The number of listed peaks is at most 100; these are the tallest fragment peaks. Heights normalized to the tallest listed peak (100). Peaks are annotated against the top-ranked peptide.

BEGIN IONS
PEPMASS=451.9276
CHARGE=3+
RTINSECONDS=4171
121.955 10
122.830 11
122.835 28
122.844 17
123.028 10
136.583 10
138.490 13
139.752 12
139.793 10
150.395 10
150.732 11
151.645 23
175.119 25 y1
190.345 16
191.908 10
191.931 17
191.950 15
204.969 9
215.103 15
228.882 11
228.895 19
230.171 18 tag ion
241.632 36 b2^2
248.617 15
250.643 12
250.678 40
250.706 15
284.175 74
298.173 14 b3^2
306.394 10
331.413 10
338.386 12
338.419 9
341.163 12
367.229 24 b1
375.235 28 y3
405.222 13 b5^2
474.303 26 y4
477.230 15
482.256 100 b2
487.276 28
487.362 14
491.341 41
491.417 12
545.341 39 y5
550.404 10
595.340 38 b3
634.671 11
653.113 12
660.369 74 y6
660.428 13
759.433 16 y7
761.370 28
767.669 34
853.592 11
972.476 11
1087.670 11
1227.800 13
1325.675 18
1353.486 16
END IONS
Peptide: (tmt)-HDIVDAVTVR
Match probability: 99%
Elemental formula: C56[13C]4H101N16[15N]O18
Mass error: -0.4 ppm
Share of listed intensity explained: 37%
Bonds covered: 8 of 9
Protein: Glycine--tRNA ligase beta subunit (glyS, A0AAP8LWQ1)
Position in protein: 547-556
Measured neutral mass: 1352.761 Da

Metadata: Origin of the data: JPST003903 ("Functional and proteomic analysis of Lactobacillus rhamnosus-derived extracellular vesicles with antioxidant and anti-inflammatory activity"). The sample under study is from Lacticaseibacillus rhamnosus. Sample details: strain: BS-Pro-8 (KCTC 15876BP); material: bacterial vesicles (extracellular vesicles and cell-derived vesicles, pooled); method: TMT 6-plex, nano-LC C18, Orbitrap Exploris 480; tmt channels: extracellular vesicles and cell-derived vesicles. Peptides were produced with trypsin as the protease. Fragmentation | HCD.